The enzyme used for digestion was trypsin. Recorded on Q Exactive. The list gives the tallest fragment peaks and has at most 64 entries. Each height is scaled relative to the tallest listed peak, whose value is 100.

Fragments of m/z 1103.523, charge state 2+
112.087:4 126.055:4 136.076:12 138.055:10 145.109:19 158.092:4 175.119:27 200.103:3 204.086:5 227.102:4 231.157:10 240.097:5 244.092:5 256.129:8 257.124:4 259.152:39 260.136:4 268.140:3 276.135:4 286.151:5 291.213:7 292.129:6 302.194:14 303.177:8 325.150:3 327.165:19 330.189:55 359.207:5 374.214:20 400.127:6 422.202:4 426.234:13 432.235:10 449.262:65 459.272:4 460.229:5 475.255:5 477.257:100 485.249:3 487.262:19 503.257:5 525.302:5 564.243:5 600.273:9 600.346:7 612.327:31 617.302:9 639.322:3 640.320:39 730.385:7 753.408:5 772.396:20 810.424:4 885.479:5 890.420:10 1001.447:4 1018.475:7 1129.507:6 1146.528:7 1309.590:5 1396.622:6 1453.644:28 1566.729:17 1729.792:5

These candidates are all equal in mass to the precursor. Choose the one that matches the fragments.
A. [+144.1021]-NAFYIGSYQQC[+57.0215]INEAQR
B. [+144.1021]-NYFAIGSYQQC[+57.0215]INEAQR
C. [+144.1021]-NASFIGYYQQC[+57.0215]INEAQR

Select A ([+144.1021]-NAFYIGSYQQC[+57.0215]INEAQR). Matched b and y ions by option: 20 for A, 17 for B and 12 for C.

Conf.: high, 99%
Assignments:
175.119  y1
303.177  y2
374.214  y3
503.257  y4
617.302  y5
730.385  y6
890.420  y7
1018.475  y8
1146.528  y9
1309.590  y10
1396.622  y11
1453.644  y12
1566.729  y13
1729.792  y14
259.152  b1
330.189  b2
477.257  b3
640.320  b4
753.408  b5
810.424  b6
158.092  y1-NH3
286.151  y2-NH3
485.249  y4-H2O
600.273  y5-NH3
1001.447  y8-NH3
1129.507  y9-NH3
460.229  b3-NH3
231.157  a1
302.194  a2
449.262  a3
612.327  a4
200.103  AQ internal
244.092  NE internal
257.124  QQ internal
292.129  YQ internal
112.087  R-NH3 immonium
136.076  Y immonium
145.109  whole tag